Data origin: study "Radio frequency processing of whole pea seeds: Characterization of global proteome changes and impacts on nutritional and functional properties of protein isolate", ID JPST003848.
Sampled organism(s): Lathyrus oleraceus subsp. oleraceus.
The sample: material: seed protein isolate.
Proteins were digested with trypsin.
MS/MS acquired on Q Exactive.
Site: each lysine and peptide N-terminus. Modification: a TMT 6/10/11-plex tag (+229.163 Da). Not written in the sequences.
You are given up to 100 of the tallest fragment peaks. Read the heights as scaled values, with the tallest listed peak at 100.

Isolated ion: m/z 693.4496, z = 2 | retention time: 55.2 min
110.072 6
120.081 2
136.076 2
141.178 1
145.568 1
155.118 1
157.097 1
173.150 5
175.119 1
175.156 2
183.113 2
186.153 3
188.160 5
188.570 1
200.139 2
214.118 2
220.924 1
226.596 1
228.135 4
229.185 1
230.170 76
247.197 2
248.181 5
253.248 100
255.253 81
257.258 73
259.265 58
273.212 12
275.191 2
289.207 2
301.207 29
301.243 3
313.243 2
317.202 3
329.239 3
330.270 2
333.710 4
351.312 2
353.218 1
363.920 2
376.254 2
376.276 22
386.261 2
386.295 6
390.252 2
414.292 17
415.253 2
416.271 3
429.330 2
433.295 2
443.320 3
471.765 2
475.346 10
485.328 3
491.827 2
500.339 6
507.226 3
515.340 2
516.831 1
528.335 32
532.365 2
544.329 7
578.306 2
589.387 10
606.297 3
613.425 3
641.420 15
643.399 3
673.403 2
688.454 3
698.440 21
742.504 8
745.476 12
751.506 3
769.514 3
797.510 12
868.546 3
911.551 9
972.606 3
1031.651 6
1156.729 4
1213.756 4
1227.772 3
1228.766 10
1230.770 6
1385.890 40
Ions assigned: 376.276 (y1 +K) | 475.346 (y2 +V) | 589.387 (y3 +N) | 688.454 (y4 +V) | 745.476 (y5 +G) | 972.606 (y7 +NL) | 301.207 (b1 +A) | 414.292 (b2 +L) | 528.335 (b3 +N) | 641.420 (b4 +L) | 698.440 (b5 +G) | 797.510 (b6 +V) | 911.551 (b7 +N) | 273.212 (a1) | 386.295 (a2) | 500.339 (a3) | 613.425 (a4) | 769.514 (a6) | 1385.890 (p) | 230.170 (tag ion)
Best match: ALNLGVNVK - 99%
Modified residues: only the fixed ones; Formula: C57[13C]8H114N14[15N]2O16; Error: +2.8 ppm; Bond coverage: 8 of 8; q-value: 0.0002; Neutral mass: 1384.885 Da